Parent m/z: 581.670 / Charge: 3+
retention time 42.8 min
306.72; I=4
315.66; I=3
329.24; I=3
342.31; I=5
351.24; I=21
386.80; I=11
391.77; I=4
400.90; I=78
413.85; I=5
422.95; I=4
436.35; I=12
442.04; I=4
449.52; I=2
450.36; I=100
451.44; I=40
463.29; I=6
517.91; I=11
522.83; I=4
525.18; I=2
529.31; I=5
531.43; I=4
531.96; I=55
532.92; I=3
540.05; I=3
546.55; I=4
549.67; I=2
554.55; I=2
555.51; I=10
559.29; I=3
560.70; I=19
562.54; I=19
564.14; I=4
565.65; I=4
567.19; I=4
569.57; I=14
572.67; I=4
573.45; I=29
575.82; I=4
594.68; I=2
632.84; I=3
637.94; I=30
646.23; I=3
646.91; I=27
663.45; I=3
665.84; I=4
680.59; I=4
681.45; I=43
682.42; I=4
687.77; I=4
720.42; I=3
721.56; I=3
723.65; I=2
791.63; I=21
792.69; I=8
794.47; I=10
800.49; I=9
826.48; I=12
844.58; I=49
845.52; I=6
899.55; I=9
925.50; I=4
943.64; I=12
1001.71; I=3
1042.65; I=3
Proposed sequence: (+304.21)-SHTAVVYTEK(+304.21), 99%
Modified residues: a TMTpro tag on the N-terminus and a TMTpro tag on K10; Molecular formula: C66[13C]14H129N15[15N]4O23; Protein's organism: Mus musculus; Stretches of unproven order: S1-H2, T3-A4, T8-E9
Peak assignments: b6²⁺ at 450.36, b5²⁺ at 400.90, b7²⁺ at 531.96, y4 at 844.58, y3 at 681.45, b9-H2O²⁺ at 637.94, b8-H2O²⁺ at 573.45, b9²⁺ at 646.91, b4²⁺ at 351.24, y5 at 943.64, y4-H2O at 826.48, b6 at 899.55, b5 at 800.49, y4+i at 845.52, b2 at 529.31, y3+i at 682.42, y3-H2O at 663.45, y6 at 1042.65

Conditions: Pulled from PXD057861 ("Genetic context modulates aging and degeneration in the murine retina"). Organism: Mus musculus. The sample: material: retina; mixed conditions: nine mouse strains at 4, 12 and 18 months, both sexes, plus pooled carrier channel. Enzyme: trypsin. Setup: Orbitrap Eclipse, CID. Fragment m/z values are accurate only to about 0.5.